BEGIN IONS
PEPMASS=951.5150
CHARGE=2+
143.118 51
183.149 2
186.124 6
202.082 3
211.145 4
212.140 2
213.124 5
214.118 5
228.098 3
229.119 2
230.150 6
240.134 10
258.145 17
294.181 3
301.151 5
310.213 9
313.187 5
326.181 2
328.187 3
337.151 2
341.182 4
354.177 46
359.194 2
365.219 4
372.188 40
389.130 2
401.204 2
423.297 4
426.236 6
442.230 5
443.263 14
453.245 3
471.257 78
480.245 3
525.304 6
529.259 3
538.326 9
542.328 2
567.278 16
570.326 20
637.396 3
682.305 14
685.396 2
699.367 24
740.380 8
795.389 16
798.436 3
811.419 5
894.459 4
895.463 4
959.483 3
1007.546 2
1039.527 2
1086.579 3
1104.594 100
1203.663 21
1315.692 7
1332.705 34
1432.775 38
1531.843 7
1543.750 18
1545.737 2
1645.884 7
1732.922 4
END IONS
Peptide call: (+57.02)-ISNVVEVPLVIDSDAFK (75%); else something unlisted (25%)
Assignments: 1104.594 (y10); 471.257 (b4); 143.118 (a1); 354.177 (b3-H2O); 372.188 (b3); 1332.705 (y12); 699.367 (b6); 1203.663 (y11); 570.326 (b5); 258.145 (b2); 567.278 (y5); 795.389 (y7); 443.263 (a4); 682.305 (y6); 240.134 (b2-H2O); 538.326 (PLVID internal); 310.213 (VPL internal); 230.150 (a2); 186.124 (NV-CO internal); 301.151 (SNV internal); 214.118 (NV internal); 313.187 (NVV internal); 442.230 (NVVE internal); 423.297 (PLVI internal); 211.145 (PL internal); 365.219 (y3); 894.459 (y8); 798.436 (b7); 1086.579 (y10-H2O); 453.245 (b4-H2O); 328.187 (VVE internal); 480.245 (y4); 294.181 (y2); 202.082 (SN internal); 1007.546 (y9); 229.119 (VE internal); 542.328 (a5); 389.130 (DSDA internal); 183.149 (PL-CO internal)

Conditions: Sample source (organism): Verticillium dahliae JR2. Recorded for this sample: strain: JR2; material: mycelium; medium: simulated xylem medium; time: 2 days; extract: GFP pull-down eluate. Enzyme: trypsin. For these measurements the instrument was Q Exactive HF. Multiply charged fragments may be listed at their singly charged m/z, since the data were charge-deconvoluted.